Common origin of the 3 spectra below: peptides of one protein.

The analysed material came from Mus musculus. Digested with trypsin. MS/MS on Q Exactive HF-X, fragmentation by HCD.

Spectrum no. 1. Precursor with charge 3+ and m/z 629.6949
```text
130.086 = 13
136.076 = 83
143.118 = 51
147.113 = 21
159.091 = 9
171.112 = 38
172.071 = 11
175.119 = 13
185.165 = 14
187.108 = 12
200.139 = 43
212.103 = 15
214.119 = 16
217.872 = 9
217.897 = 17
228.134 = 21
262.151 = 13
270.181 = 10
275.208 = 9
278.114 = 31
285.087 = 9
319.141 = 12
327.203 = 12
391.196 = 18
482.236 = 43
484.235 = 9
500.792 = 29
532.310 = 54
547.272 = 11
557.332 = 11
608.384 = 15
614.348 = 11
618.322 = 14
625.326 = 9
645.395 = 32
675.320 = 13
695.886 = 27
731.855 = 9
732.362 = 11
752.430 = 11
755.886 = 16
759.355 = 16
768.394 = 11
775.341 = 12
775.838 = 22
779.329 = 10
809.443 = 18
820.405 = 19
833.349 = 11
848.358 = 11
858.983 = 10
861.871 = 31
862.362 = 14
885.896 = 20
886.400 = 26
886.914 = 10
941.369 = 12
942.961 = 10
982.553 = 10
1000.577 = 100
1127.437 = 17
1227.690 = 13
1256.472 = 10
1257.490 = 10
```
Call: GLVNLYNLPGDNKLKTK [secure]
Annotation: 1000.577 (y9); 136.076 (imm Y); 143.118 (a2); 171.112 (b2); 500.792 (y9++); 695.886 (y12++); 147.113 (y1); 391.196 (int. NLY); 809.443 (y14++); 130.086 (y1-NH3); 1227.690 (y11); 327.203 (int. LVN); 557.332 (y10++); 752.430 (y13++); 614.348 (y11++); 982.553 (y9-H2O); 270.181 (b3); 858.983 (y15++); 625.326 (int. PGDNKL)

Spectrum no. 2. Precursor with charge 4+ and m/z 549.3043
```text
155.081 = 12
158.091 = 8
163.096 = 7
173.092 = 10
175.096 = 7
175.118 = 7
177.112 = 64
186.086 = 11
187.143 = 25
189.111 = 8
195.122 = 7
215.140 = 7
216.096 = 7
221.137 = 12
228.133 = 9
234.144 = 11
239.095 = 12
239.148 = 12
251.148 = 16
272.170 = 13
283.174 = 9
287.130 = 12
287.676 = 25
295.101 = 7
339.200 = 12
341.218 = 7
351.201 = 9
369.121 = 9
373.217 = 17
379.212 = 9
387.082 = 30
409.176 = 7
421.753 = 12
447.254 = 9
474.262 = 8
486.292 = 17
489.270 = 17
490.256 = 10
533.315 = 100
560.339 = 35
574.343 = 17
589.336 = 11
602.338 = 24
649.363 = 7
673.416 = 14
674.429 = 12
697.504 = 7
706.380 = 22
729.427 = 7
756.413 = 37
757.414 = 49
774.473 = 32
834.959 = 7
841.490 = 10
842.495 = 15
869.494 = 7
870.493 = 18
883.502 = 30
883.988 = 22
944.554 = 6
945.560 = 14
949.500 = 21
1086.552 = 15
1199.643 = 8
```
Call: ATNAAPLDKILHGSVGYLTPR [secure]
Annotation: 883.502 (y16++); 706.380 (y6); 949.500 (y9); 486.292 (y4); 373.217 (y3); 489.270 (b10-H2O++); 1086.552 (y10); 272.170 (y2); 287.130 (b3); 155.081 (b2-H2O); 589.336 (y16+++); 173.092 (b2); 1199.643 (y11); 158.091 (y1-NH3); 175.118 (y1); 834.959 (y15++); 649.363 (y5)
Likely also present: AFRNIPGITLLNVSK (3+, m/z 548.33): 234.144 (y2); 447.254 (y4); 560.339 (y5); 602.338 (b5); 673.416 (y6); 756.413 (b7); 869.494 (b8)

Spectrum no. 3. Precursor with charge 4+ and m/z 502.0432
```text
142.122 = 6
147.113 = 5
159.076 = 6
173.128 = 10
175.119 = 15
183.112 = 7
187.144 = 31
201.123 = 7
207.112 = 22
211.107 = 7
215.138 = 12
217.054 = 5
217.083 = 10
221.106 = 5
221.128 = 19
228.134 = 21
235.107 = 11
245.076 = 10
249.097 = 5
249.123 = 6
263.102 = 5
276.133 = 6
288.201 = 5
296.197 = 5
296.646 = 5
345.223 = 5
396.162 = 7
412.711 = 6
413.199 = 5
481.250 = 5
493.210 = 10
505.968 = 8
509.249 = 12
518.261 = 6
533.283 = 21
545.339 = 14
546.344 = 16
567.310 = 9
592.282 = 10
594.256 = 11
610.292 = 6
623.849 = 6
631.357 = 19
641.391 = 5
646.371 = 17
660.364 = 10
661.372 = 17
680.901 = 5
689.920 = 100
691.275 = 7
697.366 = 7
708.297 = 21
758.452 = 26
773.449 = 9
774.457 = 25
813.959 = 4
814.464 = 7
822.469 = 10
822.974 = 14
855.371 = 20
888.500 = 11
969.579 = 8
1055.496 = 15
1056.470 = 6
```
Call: ITFQHPGRVPLILNMIR [secure]
Annotation: 689.920 (y12++); 187.144 (a2); 758.452 (y13++); 533.283 (y4); 631.357 (y16+++); 646.371 (y5); 175.119 (y1); 822.974 (y14++ M+1); 215.138 (b2); 822.469 (y14++); 567.310 (b10++); 505.968 (y13+++); 969.579 (y8); 814.464 (y14-NH3++ M+1); 623.849 (b11++); 610.292 (b5-NH3); 641.391 (y11++); 288.201 (y2); 813.959 (y14-NH3++)
Likely also present: LNLDSIIGR (2+, m/z 500.79): 228.134 (b2); 345.223 (y3); 545.339 (y5); 660.364 (y6); 773.449 (y7)

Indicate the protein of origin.
Mediator of RNA polymerase II transcription subunit 1 (Med1, Q925J9).